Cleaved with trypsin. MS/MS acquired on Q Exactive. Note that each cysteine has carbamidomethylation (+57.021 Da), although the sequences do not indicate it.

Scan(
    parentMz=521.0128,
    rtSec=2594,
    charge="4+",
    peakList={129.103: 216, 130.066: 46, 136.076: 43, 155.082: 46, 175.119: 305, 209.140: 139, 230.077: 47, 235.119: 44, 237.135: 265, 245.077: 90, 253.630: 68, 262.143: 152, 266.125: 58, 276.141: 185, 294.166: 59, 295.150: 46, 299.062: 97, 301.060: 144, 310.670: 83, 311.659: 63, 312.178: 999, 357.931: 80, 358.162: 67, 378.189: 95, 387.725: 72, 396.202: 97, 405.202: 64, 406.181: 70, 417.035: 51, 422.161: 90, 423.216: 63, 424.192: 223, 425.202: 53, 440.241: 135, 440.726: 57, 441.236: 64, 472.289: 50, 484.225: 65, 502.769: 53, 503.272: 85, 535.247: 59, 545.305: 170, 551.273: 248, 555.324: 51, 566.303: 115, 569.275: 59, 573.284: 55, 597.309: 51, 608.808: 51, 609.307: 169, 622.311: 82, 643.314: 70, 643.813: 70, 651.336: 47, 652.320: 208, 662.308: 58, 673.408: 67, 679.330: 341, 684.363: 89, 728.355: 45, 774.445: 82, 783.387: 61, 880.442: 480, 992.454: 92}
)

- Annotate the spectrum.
  * 175.12 = y1+
* 209.14 = a2+
* 235.12 = internal-HP
* 237.14 = b2+
* 266.13 = internal-GAH
* 276.14 = b4++
* 294.17 = y2-H2O+
* 295.15 = y2-NH3+
* 311.66 = b5++
* 312.18 = y2+
* 405.20 = b3-H2O+
* 423.22 = b3+
* 440.73 = y7++
* 484.23 = y4+
* 551.27 = b4+
* 569.28 = internal-PWLGD
* 573.28 = y10++
* 597.31 = y5+
* 622.31 = b5+
* 643.31 = y12-H2O++
* 643.81 = y12-NH3++
* 651.34 = a6+
* 652.32 = y12++
* 662.31 = b6-NH3+
* 679.33 = b6+
* 783.39 = y6+
* 880.44 = y7+

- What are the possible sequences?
  HVWQAGVGTGAHPWLGDHR
Probability correct: 0.99

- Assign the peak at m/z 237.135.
  The annotation at m/z 237.135 is b2+, which stands for the first 2 residues (HV), charge 1+.

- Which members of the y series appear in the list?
  y1, y2, y4, y5, y6, y7, y10 and y12.

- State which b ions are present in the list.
  b2, b3, b4, b5 and b6.